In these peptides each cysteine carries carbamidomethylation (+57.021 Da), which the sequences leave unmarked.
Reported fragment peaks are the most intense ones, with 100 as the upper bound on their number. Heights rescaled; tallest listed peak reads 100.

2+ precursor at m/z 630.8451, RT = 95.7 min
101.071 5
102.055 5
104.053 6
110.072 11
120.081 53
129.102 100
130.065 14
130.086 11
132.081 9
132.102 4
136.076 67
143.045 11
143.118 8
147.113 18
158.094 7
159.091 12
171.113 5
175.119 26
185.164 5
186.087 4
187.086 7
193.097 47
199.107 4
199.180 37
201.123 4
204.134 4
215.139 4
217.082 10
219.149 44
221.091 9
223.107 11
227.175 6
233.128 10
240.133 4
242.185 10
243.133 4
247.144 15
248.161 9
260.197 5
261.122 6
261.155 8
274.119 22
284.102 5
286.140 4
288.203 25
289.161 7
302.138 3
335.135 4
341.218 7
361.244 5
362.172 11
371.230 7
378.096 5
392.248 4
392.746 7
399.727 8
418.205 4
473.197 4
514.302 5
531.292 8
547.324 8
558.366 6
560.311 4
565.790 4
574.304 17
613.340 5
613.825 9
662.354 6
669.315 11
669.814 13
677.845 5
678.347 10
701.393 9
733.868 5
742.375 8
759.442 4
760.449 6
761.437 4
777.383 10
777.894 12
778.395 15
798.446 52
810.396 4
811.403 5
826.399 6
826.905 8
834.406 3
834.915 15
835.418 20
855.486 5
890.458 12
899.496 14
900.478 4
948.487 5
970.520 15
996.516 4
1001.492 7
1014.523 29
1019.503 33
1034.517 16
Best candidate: LKELDDWLTK
Chance of being right: 90%
Also possible: none
Modified residues: none
Bond coverage: 9 of 9
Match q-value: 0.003
From protein: Dystrophin (Dmd, P11531)
Position in protein: 459-468
Species: Mus musculus
Measured neutral mass: 1259.676 Da
Order taken from the database: none
Explained peaks: {"y1-18": 129.102, "y8": 1019.503, "y1": 147.113, "y9^2+": 574.304, "y7": 890.458, "imm(W)": 159.091, "y1-17": 130.086, "y6": 777.383, "b2": 242.185, "y2": 248.161, "y4": 547.324, "y8-18": 1001.492, "b3": 371.230, "y5": 662.354, "y3": 361.244, "imm(E)": 102.055, "b8-17": 996.516, "y9-17^2+": 565.790}

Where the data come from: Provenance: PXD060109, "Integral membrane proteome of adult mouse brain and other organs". The sample was taken from Mus musculus. Proteolytic enzyme: trypsin.